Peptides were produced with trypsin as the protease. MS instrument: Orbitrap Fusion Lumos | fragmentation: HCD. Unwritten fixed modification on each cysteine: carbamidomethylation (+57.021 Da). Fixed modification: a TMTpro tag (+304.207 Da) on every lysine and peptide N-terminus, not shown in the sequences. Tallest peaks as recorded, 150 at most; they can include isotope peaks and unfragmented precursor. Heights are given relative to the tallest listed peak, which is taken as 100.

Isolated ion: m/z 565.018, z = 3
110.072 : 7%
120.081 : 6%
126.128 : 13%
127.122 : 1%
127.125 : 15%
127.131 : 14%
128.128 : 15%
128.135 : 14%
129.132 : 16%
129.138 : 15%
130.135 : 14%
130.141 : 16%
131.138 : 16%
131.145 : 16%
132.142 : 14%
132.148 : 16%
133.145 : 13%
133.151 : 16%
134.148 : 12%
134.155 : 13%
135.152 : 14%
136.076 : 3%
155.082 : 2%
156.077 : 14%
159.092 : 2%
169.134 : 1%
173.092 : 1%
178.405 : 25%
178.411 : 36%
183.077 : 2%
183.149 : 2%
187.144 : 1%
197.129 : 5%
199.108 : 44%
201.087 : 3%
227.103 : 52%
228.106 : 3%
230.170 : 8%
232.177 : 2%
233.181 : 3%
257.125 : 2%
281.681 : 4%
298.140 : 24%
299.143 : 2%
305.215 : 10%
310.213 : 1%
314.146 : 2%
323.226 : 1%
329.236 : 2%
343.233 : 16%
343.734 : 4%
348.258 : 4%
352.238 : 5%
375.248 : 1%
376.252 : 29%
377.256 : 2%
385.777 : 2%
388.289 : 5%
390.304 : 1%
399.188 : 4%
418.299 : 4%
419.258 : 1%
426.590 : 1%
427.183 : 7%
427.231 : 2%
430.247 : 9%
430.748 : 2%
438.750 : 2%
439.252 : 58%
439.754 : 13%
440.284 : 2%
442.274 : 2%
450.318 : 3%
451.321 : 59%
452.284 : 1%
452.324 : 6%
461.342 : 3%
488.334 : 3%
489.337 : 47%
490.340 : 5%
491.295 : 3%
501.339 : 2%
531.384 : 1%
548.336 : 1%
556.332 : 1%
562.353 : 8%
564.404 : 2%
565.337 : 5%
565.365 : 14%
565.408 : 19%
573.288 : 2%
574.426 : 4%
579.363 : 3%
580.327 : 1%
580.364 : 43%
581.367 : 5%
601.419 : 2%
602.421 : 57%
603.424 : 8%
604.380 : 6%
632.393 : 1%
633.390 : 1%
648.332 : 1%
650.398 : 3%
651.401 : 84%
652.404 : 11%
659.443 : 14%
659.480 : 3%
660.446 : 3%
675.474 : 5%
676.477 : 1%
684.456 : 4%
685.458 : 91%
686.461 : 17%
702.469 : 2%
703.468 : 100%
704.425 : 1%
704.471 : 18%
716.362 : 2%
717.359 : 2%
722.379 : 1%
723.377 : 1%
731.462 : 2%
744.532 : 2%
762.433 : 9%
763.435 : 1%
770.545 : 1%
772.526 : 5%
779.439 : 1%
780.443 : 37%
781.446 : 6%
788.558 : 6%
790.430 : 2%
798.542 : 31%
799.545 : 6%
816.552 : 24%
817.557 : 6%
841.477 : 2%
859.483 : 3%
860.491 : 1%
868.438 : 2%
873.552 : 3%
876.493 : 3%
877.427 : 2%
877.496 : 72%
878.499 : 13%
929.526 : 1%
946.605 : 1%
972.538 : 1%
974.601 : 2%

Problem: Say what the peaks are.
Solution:
451.321  y_1
580.364  y_2
651.401  y_3
780.443  y_4
877.496  y_5
439.252  y_5²⁺
376.252  b_1
489.337  b_2
602.421  b_3
703.468  b_4
816.552  b_5
562.353  y_2-H2O
281.681  y_2-H2O²⁺
633.390  y_3-H2O
762.433  y_4-H2O
859.483  y_5-H2O
430.247  y_5-H2O²⁺
650.398  y_9-H2O²⁺
685.458  b_4-H2O
798.542  b_5-H2O
348.258  a_1
461.342  a_2
574.426  a_3
675.474  a_4
788.558  a_5
173.092  int. EA-CO
183.077  int. EA-H2O
199.108  int. PE-CO
201.087  int. EA
227.103  int. PE
298.140  int. PEA
427.183  int. PEAE
305.215  whole tag
126.128  reporter ion
127.122  reporter ion
127.125  reporter ion
127.131  reporter ion
128.128  reporter ion
128.135  reporter ion
129.132  reporter ion
129.138  reporter ion
130.135  reporter ion
130.141  reporter ion
131.138  reporter ion
131.145  reporter ion
132.142  reporter ion
132.148  reporter ion
133.145  reporter ion
133.151  reporter ion
134.148  reporter ion
134.155  reporter ion
135.152  reporter ion
228.106  int. PE iso1
299.143  int. PEA iso1
377.256  b_1 iso1
430.748  y_5-H2O²⁺ iso1
439.754  y_5²⁺ iso1
452.324  y_1 iso1
490.340  b_2 iso1
581.367  y_2 iso1
603.424  b_3 iso1
652.404  y_3 iso1
676.477  a_4 iso1
686.461  b_4-H2O iso1
704.471  b_4 iso1
763.435  y_4-H2O iso1
781.446  y_4 iso1
799.545  b_5-H2O iso1
817.557  b_5 iso1
860.491  y_5-H2O iso1
878.499  y_5 iso1

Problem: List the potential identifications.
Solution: ALLTIPEAEK
Confidence in the match: 99%